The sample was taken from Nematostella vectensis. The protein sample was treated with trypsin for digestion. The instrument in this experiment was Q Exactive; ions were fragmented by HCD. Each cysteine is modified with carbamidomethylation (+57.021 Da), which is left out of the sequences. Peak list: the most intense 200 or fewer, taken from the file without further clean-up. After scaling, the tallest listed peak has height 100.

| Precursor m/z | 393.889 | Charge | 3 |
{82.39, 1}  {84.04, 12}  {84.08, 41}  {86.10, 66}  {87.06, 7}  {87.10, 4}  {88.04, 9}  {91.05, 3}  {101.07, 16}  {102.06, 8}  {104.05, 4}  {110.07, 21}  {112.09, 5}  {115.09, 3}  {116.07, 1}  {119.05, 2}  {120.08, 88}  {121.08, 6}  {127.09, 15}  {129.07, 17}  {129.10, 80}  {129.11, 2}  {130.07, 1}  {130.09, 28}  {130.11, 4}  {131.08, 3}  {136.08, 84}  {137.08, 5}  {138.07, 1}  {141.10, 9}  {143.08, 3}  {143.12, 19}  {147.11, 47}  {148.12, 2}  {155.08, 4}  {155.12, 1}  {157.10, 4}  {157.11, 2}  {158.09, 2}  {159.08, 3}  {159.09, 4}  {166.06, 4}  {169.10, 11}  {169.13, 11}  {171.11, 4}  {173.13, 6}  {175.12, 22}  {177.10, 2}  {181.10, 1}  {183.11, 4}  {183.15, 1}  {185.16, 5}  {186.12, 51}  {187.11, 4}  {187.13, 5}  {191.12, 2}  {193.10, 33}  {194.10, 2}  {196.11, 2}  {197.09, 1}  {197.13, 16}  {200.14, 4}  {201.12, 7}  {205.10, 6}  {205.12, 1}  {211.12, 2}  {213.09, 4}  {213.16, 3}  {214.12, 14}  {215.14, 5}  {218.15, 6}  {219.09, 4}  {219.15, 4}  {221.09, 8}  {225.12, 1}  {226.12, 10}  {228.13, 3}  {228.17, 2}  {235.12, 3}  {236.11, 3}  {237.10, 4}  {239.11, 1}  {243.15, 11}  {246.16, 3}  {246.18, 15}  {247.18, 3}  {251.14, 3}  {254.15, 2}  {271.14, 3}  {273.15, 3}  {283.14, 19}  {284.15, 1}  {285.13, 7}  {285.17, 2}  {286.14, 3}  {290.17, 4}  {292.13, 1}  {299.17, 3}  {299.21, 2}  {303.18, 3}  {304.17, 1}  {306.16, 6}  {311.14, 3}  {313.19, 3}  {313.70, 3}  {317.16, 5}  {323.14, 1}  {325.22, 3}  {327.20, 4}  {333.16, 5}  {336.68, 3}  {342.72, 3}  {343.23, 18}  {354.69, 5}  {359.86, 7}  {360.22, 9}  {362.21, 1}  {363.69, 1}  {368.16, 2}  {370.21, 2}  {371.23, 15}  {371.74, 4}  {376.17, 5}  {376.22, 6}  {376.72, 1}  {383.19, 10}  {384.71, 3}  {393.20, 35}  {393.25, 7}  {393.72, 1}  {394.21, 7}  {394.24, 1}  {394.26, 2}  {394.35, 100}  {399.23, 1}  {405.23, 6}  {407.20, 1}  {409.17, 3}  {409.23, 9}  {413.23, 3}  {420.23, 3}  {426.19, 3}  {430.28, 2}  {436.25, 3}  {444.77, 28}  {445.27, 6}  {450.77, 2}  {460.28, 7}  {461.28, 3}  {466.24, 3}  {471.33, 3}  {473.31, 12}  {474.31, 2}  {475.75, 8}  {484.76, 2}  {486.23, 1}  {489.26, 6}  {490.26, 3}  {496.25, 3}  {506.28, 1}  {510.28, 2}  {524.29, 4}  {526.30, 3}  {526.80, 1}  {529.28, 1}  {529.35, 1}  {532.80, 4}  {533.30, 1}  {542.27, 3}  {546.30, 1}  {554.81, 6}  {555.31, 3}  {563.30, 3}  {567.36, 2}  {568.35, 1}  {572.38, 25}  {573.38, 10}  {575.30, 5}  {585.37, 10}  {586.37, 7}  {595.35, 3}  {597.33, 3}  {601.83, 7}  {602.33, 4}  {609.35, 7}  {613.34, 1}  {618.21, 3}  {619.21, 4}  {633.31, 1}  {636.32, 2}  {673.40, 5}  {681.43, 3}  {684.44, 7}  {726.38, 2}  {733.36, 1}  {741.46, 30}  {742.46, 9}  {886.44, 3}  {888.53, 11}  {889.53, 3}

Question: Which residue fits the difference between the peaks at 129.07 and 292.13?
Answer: A gap of 163.06 fits tyrosine (Y), residue mass 163.06.

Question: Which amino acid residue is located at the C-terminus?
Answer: Lysine, written K.

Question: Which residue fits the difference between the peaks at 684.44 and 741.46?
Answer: Subtraction gives 57.02, which matches the residue mass of glycine (G) (57.02).

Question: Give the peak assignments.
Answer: {"147.11": "y1", "246.18": "y2", "343.23": "y3", "471.33": "y4", "585.37": "y5", "684.44": "y6", "342.72": "y6²⁺", "741.46": "y7", "371.23": "y7²⁺", "888.53": "y8", "444.77": "y8²⁺", "526.30": "y9²⁺", "554.81": "y10²⁺", "370.21": "y10³⁺", "129.07": "b2", "292.13": "b3", "129.10": "y1-H2O", "130.09": "y1-NH3", "228.17": "y2-H2O", "325.22": "y3-H2O", "568.35": "y5-NH3", "436.25": "y8-NH3²⁺", "546.30": "y10-NH3²⁺", "101.07": "a2", "271.14": "internal GVN", "304.17": "internal FGV", "368.16": "internal GYF", "399.23": "internal GVNK", "84.08": "imm K-NH3", "87.06": "imm N", "120.08": "imm F", "136.08": "imm Y", "121.08": "imm F isotope", "137.08": "imm Y isotope", "148.12": "y1 isotope", "247.18": "y2 isotope", "371.74": "y7²⁺ isotope", "445.27": "y8²⁺ isotope", "526.80": "y9²⁺ isotope", "555.31": "y10²⁺ isotope", "742.46": "y7 isotope"}

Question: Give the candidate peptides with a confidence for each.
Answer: AGYFGVNKPVK (99%)